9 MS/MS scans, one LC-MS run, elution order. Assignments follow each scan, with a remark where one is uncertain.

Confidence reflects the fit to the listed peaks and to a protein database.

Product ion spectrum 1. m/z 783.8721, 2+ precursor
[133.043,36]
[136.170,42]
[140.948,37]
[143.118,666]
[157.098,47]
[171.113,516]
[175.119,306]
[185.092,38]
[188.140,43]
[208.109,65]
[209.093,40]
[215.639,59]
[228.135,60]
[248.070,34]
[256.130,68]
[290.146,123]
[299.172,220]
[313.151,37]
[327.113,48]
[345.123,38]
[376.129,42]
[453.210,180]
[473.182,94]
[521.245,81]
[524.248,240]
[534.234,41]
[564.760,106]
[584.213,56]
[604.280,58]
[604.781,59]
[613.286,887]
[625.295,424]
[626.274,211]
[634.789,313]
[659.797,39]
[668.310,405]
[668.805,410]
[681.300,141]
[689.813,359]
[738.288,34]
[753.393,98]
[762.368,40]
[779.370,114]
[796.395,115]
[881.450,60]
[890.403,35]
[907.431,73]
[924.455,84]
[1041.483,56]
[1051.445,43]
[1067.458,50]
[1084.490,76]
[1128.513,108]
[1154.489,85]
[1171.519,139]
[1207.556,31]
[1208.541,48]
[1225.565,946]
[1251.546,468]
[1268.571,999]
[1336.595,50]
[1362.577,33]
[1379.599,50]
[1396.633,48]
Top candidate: no peptide assigned
Measured neutral mass: 1565.730 Da

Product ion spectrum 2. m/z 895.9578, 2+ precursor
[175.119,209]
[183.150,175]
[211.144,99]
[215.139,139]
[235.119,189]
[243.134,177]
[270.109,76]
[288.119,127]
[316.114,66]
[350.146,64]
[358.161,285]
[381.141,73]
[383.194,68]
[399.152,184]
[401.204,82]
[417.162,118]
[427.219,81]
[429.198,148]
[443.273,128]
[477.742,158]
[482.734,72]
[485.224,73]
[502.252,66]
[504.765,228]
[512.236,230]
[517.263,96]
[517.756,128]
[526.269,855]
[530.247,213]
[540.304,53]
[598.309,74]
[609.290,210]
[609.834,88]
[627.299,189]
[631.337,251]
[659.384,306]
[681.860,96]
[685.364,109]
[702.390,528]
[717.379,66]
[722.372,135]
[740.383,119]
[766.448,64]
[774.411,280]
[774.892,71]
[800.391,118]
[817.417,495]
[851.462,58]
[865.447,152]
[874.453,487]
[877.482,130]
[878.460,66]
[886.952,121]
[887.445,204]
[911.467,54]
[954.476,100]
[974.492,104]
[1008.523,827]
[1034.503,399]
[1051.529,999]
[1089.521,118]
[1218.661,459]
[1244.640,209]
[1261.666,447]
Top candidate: IEDATPIPHDGTTPK[+43.0058]R
How sure: 90%
Could also be: nothing close
Cleavages seen: 11 of 15
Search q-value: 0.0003
Measured neutral mass: 1789.901 Da
Residues whose order the peaks leave open: I1-E2, G11-T13, P14-K15
Interpreted peaks: y1 at 175.119 | int PI-28 at 183.150 | int PI at 211.144 | a2 at 215.139 | int PH at 235.119 | b2 at 243.134 | int DAT-18 at 270.109 | int DAT at 288.119 | int EDA at 316.114 | int PHD at 350.146 | b3 at 358.161 | a4 at 401.204 | int EDAT at 417.162 | b4 at 429.198 | y3 at 443.273 | y8^2 at 477.742 | a5 at 502.252 | b5-18 at 512.236 | y9-18^2 at 517.263 | y9-17^2 at 517.756 | y9^2 at 526.269 | b5 at 530.247 | b6-18 at 609.290 | b6 at 627.299 | y11^2 at 631.337 | y12^2 at 681.860 | y6-17 at 685.364 | y6 at 702.390 | y13^2 at 717.379 | b7-18 at 722.372 | b7 at 740.383 | y14^2 at 774.892 | y7-17 at 800.391 | y7 at 817.417 | precursor-18^2 at 886.952 | precursor-17^2 at 887.445 | y8 at 954.476 | b9 at 974.492 | y9-17 at 1034.503 | y9 at 1051.529 | b10 at 1089.521 | y11-17 at 1244.640 | y11 at 1261.666

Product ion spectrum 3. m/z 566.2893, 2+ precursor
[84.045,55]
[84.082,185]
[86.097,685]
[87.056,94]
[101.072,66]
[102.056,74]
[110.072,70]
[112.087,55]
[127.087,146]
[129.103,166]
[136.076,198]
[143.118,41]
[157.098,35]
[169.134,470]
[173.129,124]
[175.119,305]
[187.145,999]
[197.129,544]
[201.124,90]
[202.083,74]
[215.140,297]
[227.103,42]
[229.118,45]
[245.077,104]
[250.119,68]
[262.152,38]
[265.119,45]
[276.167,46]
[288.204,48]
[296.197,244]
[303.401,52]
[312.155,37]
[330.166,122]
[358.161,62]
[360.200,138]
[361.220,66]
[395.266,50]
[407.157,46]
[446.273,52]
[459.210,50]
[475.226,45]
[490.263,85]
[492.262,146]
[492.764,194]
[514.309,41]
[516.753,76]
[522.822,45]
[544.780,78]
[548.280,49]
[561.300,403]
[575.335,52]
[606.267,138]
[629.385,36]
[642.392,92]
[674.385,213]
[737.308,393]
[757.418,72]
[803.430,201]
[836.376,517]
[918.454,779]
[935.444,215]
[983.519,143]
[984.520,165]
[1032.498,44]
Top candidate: VPVVMMN[+0.9840]ANR
How sure: 95%
Could also be: nothing close
Cleavages seen: 8 of 9
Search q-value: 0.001
Measured neutral mass: 1130.564 Da
Residues whose order the peaks leave open: A8-N9
Interpreted peaks: immonium N at 87.056 | immonium R-17 at 112.087 | a2 at 169.134 | y1 at 175.119 | b2 at 197.129 | b3 at 296.197 | y3 at 360.200 | b4 at 395.266 | y4 at 475.226 | y9^2 at 516.753 | y5 at 606.267 | y6 at 737.308 | y7 at 836.376 | y8 at 935.444 | y9 at 1032.498

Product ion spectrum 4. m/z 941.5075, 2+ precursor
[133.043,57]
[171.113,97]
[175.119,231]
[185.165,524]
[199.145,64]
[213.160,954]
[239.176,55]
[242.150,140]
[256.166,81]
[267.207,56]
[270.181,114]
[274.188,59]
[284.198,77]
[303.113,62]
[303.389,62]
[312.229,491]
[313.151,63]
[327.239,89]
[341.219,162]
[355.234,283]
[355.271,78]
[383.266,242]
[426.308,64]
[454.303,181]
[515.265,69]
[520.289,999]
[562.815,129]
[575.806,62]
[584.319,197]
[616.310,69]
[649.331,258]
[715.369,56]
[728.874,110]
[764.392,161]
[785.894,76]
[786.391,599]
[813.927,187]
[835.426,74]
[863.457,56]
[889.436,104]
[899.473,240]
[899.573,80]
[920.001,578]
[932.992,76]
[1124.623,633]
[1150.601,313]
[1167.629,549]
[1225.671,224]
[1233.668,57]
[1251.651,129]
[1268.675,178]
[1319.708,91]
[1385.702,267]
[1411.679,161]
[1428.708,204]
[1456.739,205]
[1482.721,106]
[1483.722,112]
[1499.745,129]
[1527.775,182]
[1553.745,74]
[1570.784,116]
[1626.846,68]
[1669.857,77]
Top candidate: IVVAAC[+57.0215]TPK[+43.0058]IHEPTFR
How sure: 90%
Could also be: nothing close
Cleavages seen: 11 of 15
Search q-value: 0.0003
Measured neutral mass: 1881.000 Da
Residues whose order the peaks leave open: I1-V2, P8-K9, P13-F15
Interpreted peaks: immonium C(cam) at 133.043 | int VA at 171.113 | y1 at 175.119 | a2 at 185.165 | int VV at 199.145 | b2 at 213.160 | int VAA at 242.150 | int VVA at 270.181 | int AAC[+57.0215] at 303.113 | b3 at 312.229 | int VVAA at 341.219 | a4 at 355.271 | b4 at 383.266 | a5 at 426.308 | b5 at 454.303 | y4 at 520.289 | y9-17^2 at 575.806 | y9^2 at 584.319 | y5 at 649.331 | y13^2 at 785.894 | y6 at 786.391 | y14^2 at 835.426 | y7 at 899.473 | precursor-17^2 at 932.992 | y9-17 at 1150.601 | y9 at 1167.629 | b11 at 1233.668 | y10-17 at 1251.651 | y10 at 1268.675 | y11-17 at 1411.679 | y11 at 1428.708 | y12-17 at 1482.721 | y12-17+i at 1483.722 | y12 at 1499.745 | y13-17 at 1553.745 | y13 at 1570.784 | y14 at 1669.857

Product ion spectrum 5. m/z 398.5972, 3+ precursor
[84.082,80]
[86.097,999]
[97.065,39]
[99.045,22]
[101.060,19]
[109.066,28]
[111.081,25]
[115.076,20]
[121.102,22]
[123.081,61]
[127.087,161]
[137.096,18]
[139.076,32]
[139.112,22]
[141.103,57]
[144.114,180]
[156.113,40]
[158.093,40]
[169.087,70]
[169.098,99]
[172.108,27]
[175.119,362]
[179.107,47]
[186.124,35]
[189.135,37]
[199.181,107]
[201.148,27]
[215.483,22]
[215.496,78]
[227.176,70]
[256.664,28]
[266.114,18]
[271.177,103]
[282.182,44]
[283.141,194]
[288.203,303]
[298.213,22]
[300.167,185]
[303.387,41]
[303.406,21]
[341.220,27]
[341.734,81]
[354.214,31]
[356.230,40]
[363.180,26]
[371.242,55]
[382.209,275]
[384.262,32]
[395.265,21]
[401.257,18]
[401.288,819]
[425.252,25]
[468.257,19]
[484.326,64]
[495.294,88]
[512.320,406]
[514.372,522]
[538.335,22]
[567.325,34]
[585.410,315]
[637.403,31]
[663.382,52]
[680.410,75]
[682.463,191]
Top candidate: K[+43.0058]QVLPAIIIR
How sure: 55%
Could also be: [+43.0058]-KQVLPAIIIR, probability 35%
Measured neutral mass: 1192.770 Da
Interpreted peaks for the leading candidate: immonium L/I at 86.097 | int PA-28 at 141.103 | a1 at 144.114 | y1-17 at 158.093 | int PA at 169.098 | y1 at 175.119 | int II-28 at 199.181 | y3^2 at 201.148 | int II at 227.176 | b4^2 at 256.664 | y2-17 at 271.177 | int LPA at 282.182 | b2-17 at 283.141 | y2 at 288.203 | int AII at 298.213 | b2 at 300.167 | int QVL at 341.220 | y6^2 at 341.734 | a3 at 371.242 | b3-17 at 382.209 | y3-17 at 384.262 | int LPAI at 395.265 | y3 at 401.288 | a4 at 484.326 | b4-17 at 495.294 | b4 at 512.320 | y4 at 514.372 | y5 at 585.410 | b6-17 at 663.382 | b6 at 680.410 | y6 at 682.463

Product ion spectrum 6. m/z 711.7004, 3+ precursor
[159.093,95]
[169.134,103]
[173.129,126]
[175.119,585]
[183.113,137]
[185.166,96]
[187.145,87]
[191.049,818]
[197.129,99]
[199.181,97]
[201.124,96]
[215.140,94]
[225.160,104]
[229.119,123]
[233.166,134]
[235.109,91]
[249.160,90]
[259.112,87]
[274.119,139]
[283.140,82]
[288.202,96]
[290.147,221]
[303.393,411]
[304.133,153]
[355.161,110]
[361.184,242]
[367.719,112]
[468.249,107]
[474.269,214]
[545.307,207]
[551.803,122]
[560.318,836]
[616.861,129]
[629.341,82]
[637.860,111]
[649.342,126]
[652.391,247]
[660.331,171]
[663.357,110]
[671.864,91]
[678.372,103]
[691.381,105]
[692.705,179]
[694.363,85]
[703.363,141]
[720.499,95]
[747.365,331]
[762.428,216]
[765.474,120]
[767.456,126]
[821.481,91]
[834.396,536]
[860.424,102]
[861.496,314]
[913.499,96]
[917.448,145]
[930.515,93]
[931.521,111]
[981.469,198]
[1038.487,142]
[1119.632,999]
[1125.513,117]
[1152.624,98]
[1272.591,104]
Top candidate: IGAIH[+57.0215]NVVFSGFSSDALADR
How sure: 40%
Could also be: [+57.0215]-IGAIHNVVFSGFSSDALADR, probability 30%; something unlisted, probability 30%
Measured neutral mass: 2132.079 Da
Interpreted peaks for the leading candidate: y1 at 175.119 | y2 at 290.147 | y3 at 361.184 | y4 at 474.269 | y5 at 545.307 | y6 at 660.331 | b6 at 663.357 | y7 at 747.365 | b7 at 762.428 | y8 at 834.396 | b8 at 861.496 | y9 at 981.469 | y10 at 1038.487 | y11 at 1125.513 | b11 at 1152.624 | y12 at 1272.591

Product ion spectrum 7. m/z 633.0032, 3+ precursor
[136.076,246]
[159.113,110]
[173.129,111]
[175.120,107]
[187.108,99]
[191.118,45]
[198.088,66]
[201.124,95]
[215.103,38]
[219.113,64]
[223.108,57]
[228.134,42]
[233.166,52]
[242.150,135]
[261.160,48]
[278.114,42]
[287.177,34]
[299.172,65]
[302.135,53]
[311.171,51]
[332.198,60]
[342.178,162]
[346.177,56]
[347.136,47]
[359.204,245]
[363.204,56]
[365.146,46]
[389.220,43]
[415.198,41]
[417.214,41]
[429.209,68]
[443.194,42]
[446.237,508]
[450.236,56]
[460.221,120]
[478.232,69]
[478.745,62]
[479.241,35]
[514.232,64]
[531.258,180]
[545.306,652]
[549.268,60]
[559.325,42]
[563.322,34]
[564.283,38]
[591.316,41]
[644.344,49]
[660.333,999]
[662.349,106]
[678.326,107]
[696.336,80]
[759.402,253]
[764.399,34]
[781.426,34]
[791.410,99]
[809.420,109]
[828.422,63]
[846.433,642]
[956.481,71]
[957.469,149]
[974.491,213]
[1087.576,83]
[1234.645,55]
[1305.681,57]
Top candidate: ISYGGIAFLQSVDVSPSR at M+1
How sure: 99%
Could also be: nothing close
Cleavages seen: 13 of 17
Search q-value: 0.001
Measured neutral mass: 1895.988 Da (M+1 peak)
Residues whose order the peaks leave open: I1-S2, Y3-G5, P16-S17
Interpreted peaks: immonium Y at 136.076 | int SV-28 at 159.113 | a2 at 173.129 | y1 at 175.120 | int SV at 187.108 | int AF-28 at 191.118 | b2 at 201.124 | int VD at 215.103 | int AF at 219.113 | int GGI at 228.134 | int FL-28 at 233.166 | int LQ at 242.150 | int FL at 261.160 | int YGG at 278.114 | int GGIA at 299.172 | int SVD at 302.135 | int IAF at 332.198 | y3-17 at 342.178 | b3-18 at 346.177 | y3 at 359.204 | int SYGG at 365.146 | int FLQ at 389.220 | y4-17 at 429.209 | y4 at 446.237 | a5 at 450.236 | b5-18 at 460.221 | b5 at 478.232 | y9-18^2 at 478.745 | y9-17^2 at 479.241 | y5 at 545.306 | a6 at 563.322 | b6 at 591.316 | b7-18 at 644.344 | y6 at 660.333 | b7 at 662.349 | y7 at 759.402 | a8 at 781.426 | b8-18 at 791.410 | b8 at 809.420 | y8-18 at 828.422 | y8 at 846.433 | y9-18 at 956.481 | y9-17 at 957.469 | y9 at 974.491 | y10 at 1087.576 | y11 at 1234.645 | y12 at 1305.681

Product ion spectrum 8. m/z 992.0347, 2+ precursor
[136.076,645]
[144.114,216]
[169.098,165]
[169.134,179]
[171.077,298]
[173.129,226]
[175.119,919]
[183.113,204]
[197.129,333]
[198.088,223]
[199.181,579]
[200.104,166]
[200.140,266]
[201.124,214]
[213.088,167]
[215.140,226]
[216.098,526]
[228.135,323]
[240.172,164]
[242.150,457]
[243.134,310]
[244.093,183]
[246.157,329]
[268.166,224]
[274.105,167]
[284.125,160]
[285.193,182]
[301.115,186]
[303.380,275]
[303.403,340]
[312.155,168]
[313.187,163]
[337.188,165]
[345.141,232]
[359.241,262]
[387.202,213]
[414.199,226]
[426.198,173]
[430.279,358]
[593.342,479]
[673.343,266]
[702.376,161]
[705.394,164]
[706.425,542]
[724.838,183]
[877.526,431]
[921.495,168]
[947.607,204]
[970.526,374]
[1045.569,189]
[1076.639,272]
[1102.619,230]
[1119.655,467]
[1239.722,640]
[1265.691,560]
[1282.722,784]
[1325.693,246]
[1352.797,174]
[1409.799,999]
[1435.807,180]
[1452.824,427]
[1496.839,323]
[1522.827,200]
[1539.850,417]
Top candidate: VTDGASGLYELK[+43.0058]LYAIAR
How sure: 90%
Could also be: nothing close
Cleavages seen: 12 of 17
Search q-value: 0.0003
Measured neutral mass: 1982.055 Da
Residues whose order the peaks leave open: V1-T2, D3-A5, G7-L8, E10-L11
Interpreted peaks: immonium Y at 136.076 | a2 at 173.129 | y1 at 175.119 | b2-18 at 183.113 | int GAS-18 at 198.088 | b2 at 201.124 | int EL-28 at 215.140 | int GAS at 216.098 | int EL at 243.134 | int DGA at 244.093 | y2 at 246.157 | int TDG at 274.105 | int LK[+43.0058] at 285.193 | int TDGA at 345.141 | y3 at 359.241 | b5-18 at 426.198 | y4 at 430.279 | y5 at 593.342 | y6 at 706.425 | y7 at 877.526 | y9-17 at 1102.619 | y9 at 1119.655 | y10-17 at 1265.691 | y10 at 1282.722 | y12-17 at 1435.807 | y12 at 1452.824 | y13-17 at 1522.827 | y13 at 1539.850

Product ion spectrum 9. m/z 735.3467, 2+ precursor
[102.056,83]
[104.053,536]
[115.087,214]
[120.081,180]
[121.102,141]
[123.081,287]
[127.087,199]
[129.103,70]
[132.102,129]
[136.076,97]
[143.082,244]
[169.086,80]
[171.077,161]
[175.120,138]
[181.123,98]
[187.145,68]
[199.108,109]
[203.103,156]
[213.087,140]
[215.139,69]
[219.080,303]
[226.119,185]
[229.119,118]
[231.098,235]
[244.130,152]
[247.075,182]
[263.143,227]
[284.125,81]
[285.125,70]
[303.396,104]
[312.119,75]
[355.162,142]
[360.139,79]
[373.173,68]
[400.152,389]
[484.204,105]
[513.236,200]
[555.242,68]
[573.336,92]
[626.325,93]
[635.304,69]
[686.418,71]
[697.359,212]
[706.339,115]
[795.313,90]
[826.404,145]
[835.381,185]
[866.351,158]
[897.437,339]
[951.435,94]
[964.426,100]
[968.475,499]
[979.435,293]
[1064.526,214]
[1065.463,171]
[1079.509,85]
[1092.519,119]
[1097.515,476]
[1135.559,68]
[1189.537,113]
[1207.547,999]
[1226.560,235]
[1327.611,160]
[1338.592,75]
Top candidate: AATEEAAEALIDML with a sodium ion in place of a proton (+21.982 Da); the site is not settled
How sure: 90%
Could also be: nothing close
Measured neutral mass: 1468.679 Da
Interpreted peaks: immonium E at 102.056 | immonium M at 104.053 | a2 at 115.087 | y1 at 132.102 | b2 at 143.082 | int TE-28 at 203.103 | int TE-18 at 213.087 | b3-18 at 226.119 | int TE at 231.098 | b3 at 244.130 | y2 at 263.143 | b4-18 at 355.162 | int TEE at 360.139 | b4 at 373.173 | y3 at 400.152 | b5-18 at 484.204 | y4 at 513.236 | b6-18 at 555.242 | y5 at 626.325 | y6 at 697.359 | y7 at 826.404 | y8 at 897.437 | y9 at 968.475 | y10-18 at 1079.509 | y10 at 1097.515 | b12-18 at 1189.537 | b12 at 1207.547 | y11 at 1226.560 | y12 at 1327.611 | b13 at 1338.592

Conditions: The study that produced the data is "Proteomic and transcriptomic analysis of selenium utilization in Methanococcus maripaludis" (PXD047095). Organism of origin: Methanococcus maripaludis. Proteolysis was carried out with trypsin. Instrument used: Q Exactive. Fragmentation used: HCD.